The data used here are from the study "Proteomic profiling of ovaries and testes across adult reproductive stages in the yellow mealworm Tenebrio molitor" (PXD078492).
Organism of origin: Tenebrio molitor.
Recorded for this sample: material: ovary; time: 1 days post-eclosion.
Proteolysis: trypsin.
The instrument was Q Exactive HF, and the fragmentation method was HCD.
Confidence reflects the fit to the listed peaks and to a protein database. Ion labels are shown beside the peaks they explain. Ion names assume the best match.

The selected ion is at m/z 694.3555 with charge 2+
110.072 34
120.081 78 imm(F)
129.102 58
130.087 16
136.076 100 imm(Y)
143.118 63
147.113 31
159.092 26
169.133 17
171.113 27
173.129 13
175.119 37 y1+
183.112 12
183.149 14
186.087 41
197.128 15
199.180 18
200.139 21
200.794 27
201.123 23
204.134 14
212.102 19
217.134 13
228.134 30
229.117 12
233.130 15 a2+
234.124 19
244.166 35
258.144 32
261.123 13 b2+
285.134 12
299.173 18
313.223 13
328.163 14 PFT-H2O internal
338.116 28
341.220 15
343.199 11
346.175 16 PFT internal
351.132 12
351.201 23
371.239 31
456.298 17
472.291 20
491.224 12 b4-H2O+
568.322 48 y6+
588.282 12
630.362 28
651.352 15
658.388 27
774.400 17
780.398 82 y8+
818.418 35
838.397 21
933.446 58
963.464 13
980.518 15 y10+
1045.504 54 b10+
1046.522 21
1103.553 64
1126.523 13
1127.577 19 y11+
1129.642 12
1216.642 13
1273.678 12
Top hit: YPFTVPDAPGAPR (confidence 99%)
Calculated monoisotopic mass: 1386.6932 Da
Bonds covered: 6 of 12
Source protein: non-specific serine/threonine protein kinase (GEV33_009698, A0A8J6LAL0)
Protein's organism: Tenebrio molitor
Order not shown by the fragments: Y1-P2, T4-V5, P6-D7, A8-G10, A11-P12
Likely interfering peptide: IGIGLDC[Carbamidomethyl]SVTPVR/2 at m/z 693.87, with 171.113: b2+; 341.220: b4+; 371.239: y3+; 472.291: y4+; 658.388: y6+; 818.418: y7+; 933.446: y8+; 1103.553: y10+; 1216.642: y11+